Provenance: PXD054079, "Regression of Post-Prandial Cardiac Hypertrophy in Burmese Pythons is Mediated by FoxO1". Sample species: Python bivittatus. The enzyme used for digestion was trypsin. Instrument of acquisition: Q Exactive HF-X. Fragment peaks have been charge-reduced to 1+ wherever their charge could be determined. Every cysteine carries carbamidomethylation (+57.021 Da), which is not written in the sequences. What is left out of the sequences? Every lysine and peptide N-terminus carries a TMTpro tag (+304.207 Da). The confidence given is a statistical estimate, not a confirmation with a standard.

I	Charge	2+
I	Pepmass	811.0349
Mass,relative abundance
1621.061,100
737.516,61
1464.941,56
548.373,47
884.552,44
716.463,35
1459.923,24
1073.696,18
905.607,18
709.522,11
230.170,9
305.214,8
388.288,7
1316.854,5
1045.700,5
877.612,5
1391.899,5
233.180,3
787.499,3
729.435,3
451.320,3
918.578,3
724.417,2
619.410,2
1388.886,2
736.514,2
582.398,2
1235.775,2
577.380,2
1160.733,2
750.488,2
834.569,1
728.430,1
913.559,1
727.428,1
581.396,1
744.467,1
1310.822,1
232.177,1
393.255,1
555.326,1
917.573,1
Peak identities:
- whole tag, 305.21
- y1, 451.32
- y2, 548.37
- y3, 619.41
- a1, 709.52
- y4, 716.46
- b1, 737.52
- y5, 787.50
- b2, 834.57
- a3, 877.61
- y6, 884.55
- b3, 905.61
- a5, 1045.70
- b5, 1073.70
- precursor, 1621.06
Hits:
- KPAPAPK, probability 0.99
PTMs: only the fixed ones
Molecular formula: C57[13C]21H132N12[15N]6O17
Theoretical neutral mass: 1620.0544 Da
Precursor error: +0.5 ppm
Intensity explained: 72%
Bond coverage: 6 of 6
Protein match: Histone H1.0 (LOC103050961, A0A9F2WJ94)
Organism: Python bivittatus
Neutral mass: 1620.055 Da